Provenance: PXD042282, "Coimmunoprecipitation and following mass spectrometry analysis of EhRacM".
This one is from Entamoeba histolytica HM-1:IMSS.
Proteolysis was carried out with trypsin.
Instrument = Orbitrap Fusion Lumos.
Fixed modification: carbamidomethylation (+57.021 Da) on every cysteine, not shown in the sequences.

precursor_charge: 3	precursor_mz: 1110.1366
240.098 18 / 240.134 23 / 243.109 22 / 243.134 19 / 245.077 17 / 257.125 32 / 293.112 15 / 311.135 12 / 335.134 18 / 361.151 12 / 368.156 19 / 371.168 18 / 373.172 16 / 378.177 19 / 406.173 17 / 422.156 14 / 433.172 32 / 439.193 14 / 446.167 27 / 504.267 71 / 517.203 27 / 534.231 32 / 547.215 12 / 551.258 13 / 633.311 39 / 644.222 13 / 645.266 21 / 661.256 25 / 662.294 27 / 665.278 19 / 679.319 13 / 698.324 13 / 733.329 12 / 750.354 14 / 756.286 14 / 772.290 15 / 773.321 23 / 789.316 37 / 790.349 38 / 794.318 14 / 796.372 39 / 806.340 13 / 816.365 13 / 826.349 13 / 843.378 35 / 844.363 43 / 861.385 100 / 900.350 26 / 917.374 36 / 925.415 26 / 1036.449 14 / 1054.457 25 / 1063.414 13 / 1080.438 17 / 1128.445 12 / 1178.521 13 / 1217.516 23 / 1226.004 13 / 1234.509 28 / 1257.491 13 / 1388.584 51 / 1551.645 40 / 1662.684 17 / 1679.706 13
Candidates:
  YGGGAQQQAPGYDNNQQYGNYEEYEKDEL (0.99)
Formula: C143H198N38O55; Precursor error: +0.4 ppm; Bond coverage: 16 of 28; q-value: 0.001; From protein: Endoplasmic reticulum chaperone BIP (EHI_199590, C4M770); Protein's organism: Entamoeba histolytica
Explained peaks:
ion	m/z
b9	861.39
y4	504.27
y11	1388.58
b9-NH3	844.36
y12	1551.65
y6	796.37
y5	633.31
b8	790.35
b9-H2O	843.38
QQ internal	257.13
b6	534.23
PGYD internal	433.17
y20^2+	1234.51
b7	662.29
b6-NH3	517.20
y7	925.42
y8	1054.46
PGYDNN internal	661.26
b8-NH3	773.32
y9	1217.52
NQ internal	243.11
b7-NH3	645.27
y2-H2O	243.13
a5	378.18
b4	335.13
NQQ internal	371.17
y13-NH3	1662.68
DE internal	245.08
b5	406.17
EKD internal	373.17
YE internal	293.11
YEE internal	422.16
y8-H2O	1036.45
y13	1679.71
b12	1178.52
y20-NH3^2+	1226.00
PGYDN internal	547.22